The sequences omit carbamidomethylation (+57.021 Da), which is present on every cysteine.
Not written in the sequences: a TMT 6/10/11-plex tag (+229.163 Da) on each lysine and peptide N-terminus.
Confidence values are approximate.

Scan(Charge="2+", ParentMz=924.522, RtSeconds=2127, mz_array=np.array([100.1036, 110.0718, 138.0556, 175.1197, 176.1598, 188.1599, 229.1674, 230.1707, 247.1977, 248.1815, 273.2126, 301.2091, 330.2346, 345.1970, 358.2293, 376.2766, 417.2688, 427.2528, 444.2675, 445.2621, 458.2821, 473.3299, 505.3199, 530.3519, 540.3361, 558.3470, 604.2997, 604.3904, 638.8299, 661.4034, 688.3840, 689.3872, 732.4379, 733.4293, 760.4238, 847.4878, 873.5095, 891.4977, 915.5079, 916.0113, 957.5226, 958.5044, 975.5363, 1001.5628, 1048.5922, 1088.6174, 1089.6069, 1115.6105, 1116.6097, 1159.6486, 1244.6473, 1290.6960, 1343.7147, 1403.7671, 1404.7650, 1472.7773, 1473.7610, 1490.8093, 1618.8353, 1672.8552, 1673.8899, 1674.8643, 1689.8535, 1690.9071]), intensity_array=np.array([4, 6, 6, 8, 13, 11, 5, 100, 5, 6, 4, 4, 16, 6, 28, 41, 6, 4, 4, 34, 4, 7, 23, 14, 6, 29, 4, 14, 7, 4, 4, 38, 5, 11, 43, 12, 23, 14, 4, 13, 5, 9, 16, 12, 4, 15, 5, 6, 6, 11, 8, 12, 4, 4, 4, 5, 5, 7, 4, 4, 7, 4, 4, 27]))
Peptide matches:
#1 QSIMAIQNEVEK (high)
Theoretical neutral mass: 1847.0228 Da; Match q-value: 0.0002; Protein match: Alpha-actinin-2 (ACTN2, P35609); Protein positions: 573-584
Peak annotations: tag ion at 230.1707, a1 at 330.2346, b1 at 358.2293, y1 at 376.2766, a2 at 417.2688, b2-H2O at 427.2528, b2 at 445.2621, y2 at 505.3199, a3 at 530.3519, b3-H2O at 540.3361, b3 at 558.3470, y3 at 604.3904, b4 at 689.3872, y4 at 733.4293, b5 at 760.4238, b6 at 873.5095, precursor-H2O^2 at 915.5079, precursor-NH3^2 at 916.0113, y6-H2O at 957.5226, y6-NH3 at 958.5044, y6 at 975.5363, b7 at 1001.5628, y7 at 1088.6174, b8 at 1115.6105, b8 M+1 at 1116.6097, y8 at 1159.6486, b9 at 1244.6473, y9 at 1290.6960, b10 at 1343.7147, y10 at 1403.7671, y10 M+1 at 1404.7650, b11 at 1472.7773, y11 at 1490.8093

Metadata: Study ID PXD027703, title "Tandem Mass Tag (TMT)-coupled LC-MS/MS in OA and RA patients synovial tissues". Sample species: Homo sapiens. Sample details: run type: fraction series; material: synovial tissue; mixed groups: rheumatoid arthritis pools and osteoarthritis pools; extract: high pH reversed-phase peptide fraction. Protease: trypsin. Instrument: Q Exactive, HCD.